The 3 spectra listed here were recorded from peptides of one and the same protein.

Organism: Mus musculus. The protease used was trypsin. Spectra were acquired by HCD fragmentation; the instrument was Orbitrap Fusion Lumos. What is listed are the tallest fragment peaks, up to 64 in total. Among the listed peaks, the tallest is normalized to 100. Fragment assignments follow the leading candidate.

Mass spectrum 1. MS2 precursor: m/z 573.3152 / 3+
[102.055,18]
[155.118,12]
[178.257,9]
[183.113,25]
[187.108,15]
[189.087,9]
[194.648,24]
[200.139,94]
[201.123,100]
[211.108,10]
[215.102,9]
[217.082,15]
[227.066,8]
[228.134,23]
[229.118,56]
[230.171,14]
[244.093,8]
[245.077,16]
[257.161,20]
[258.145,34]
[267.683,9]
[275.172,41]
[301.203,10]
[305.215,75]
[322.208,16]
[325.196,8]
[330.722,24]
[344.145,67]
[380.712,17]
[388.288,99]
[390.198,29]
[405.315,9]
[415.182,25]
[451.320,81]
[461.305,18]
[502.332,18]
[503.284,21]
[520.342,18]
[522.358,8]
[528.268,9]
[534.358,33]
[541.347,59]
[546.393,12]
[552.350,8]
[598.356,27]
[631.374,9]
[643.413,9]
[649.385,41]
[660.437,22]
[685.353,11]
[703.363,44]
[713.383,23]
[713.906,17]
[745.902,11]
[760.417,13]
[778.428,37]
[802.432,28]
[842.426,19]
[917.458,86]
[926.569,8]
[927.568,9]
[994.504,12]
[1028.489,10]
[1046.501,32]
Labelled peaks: 451.320 = y1+ +K[TMTpro]; 598.356 = y2+ +M[Oxidation]; 713.383 = y3+ +D; 842.426 = y4+ +E; 745.902 = y7++ +K[TMTpro]SE; 228.134 = b2+ +NL; 660.437 = b3+ +K[TMTpro]; 330.722 = b3++; 503.284 = b6++ +SEE; 534.358 = y2-CH4SO+; 649.385 = y3-CH4SO+; 778.428 = y4-CH4SO+; 994.504 = y6-CH4SO+; 713.906 = y7-CH4SO++; 211.108 = b2-NH3+; 643.413 = b3-NH3+; 322.208 = b3-NH3++; 200.139 = a2+; 102.055 = E immonium; 305.215 = tag ion
Putative peptide: NLK[TMTpro]SEEDM[Oxidation]K[TMTpro]
Reliability: 0.99

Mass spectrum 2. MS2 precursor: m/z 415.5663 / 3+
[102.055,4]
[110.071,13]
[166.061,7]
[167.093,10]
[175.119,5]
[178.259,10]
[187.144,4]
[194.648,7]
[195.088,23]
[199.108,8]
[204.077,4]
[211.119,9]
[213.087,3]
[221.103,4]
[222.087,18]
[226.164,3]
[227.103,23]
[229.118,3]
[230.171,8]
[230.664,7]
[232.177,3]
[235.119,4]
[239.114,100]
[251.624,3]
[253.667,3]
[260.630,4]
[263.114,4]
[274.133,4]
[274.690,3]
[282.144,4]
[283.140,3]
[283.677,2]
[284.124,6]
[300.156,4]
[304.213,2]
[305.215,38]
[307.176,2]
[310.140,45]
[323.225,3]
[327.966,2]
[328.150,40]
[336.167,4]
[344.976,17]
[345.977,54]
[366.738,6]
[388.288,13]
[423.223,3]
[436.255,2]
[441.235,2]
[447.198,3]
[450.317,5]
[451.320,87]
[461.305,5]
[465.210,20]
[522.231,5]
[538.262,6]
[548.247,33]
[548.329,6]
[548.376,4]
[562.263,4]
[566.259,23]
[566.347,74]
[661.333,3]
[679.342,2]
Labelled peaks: 451.320 = y1+ +K[TMTpro]; 226.164 = y1++; 566.347 = y2+ +D; 283.677 = y2++; 239.114 = b2+ +TH; 336.167 = b3+ +P; 465.210 = b4+ +E; 566.259 = b5+ +T; 679.342 = b6+ +L; 221.103 = b2-H2O+; 447.198 = b4-H2O+; 548.247 = b5-H2O+; 661.333 = b6-H2O+; 211.119 = a2+; 538.262 = a5+; 199.108 = internal PE-CO; 227.103 = internal PE; 229.118 = internal LD; 235.119 = internal HP; 310.140 = internal PET-H2O; 328.150 = internal PET; 441.235 = internal PETL; 102.055 = E immonium; 110.071 = H immonium; 305.215 = tag ion
Putative peptide: THPETLDK[TMTpro]
Reliability: 0.99

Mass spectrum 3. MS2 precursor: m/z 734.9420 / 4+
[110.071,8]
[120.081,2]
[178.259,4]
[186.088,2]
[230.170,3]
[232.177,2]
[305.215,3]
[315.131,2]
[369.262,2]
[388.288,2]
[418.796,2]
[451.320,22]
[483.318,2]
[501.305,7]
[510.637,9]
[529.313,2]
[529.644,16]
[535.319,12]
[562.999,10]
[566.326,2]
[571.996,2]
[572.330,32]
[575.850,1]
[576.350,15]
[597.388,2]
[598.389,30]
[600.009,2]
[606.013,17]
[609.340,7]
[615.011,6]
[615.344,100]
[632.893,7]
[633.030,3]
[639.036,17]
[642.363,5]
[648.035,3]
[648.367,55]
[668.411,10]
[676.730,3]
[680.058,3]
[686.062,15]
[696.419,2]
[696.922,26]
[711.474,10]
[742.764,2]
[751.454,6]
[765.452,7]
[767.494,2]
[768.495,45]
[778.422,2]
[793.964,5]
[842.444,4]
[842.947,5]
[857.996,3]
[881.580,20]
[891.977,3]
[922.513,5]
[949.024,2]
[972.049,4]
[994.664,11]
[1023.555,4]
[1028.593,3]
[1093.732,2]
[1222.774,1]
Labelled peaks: 451.320 = y1+ +K[TMTpro]; 598.389 = y2+ +F; 711.474 = y3+ +L; 768.495 = y4+ +G; 881.580 = y5+ +I; 994.664 = y6+ +L; 1093.732 = y7+ +V; 1222.774 = y8+ +E; 369.262 = b1++ +[TMTpro]-K[TMTpro]; 418.796 = b2++ +V; 483.318 = b3++ +E; 576.350 = b5++ +AD; 632.893 = b6++ +L; 668.411 = b7++ +A; 696.922 = b8++ +G; 765.452 = b9++ +H; 510.637 = b9+++; 793.964 = b10++ +G; 529.644 = b10+++; 857.996 = b11++ +Q; 572.330 = b11+++; 922.513 = b12++ +E; 615.344 = b12+++; 972.049 = b13++ +V; 648.367 = b13+++; 1028.593 = b14++ +L; 686.062 = b14+++; 742.764 = b16+++ +IG; 186.088 = internal GQ; 315.131 = internal GQE; 110.071 = H immonium; 120.081 = F immonium; 305.215 = tag ion
Putative peptide: [TMTpro]-K[TMTpro]VEADLAGHGQEVLIGLFK[TMTpro]
Reliability: 0.99

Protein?
Myoglobin (Mb, P04247).

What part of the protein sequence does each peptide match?
KVEADLAGHGQEVLIGLFK (17-35), THPETLDK (36-43), NLKSEEDMK (49-57).

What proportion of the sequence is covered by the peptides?
Together they cover 36 out of 154 residues (23%).